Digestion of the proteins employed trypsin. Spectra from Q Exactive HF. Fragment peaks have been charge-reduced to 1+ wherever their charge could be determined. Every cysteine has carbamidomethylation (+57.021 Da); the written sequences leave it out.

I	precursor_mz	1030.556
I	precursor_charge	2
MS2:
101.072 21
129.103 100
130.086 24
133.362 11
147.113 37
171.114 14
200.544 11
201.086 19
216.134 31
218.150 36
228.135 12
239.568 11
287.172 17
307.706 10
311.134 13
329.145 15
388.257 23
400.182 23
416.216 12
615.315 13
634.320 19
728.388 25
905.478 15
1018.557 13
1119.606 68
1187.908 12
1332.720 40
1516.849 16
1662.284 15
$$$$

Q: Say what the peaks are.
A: y1 = 147.11; y2 = 218.15; y4 = 388.26; y6 = 634.32; y9 = 905.48; y10 = 1018.56; y11 = 1119.61; y13 = 1332.72; y15 = 1516.85; b2 = 216.13; b3 = 287.17; b4 = 416.22; b6 = 615.32; b7 = 728.39; y1-18 = 129.10; y1-17 = 130.09; internal AV = 171.11; internal AE = 201.09; internal LN = 228.14; internal AEQ-18 = 311.13; internal AEQ = 329.15; internal AEQA = 400.18; imm. Q = 101.07

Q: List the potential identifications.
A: SKAEQALNVTLSAIMDAVAK
Certainty: 0.99

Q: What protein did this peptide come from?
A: DNA-binding protein HU family (hupB2, Q0K5I0), residues 20 to 39.

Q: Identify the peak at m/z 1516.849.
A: Ion: y15. m/z: 1516.849. Corresponds to the last 15 residues (ALNVTLSAIMDAVAK), charge 1+.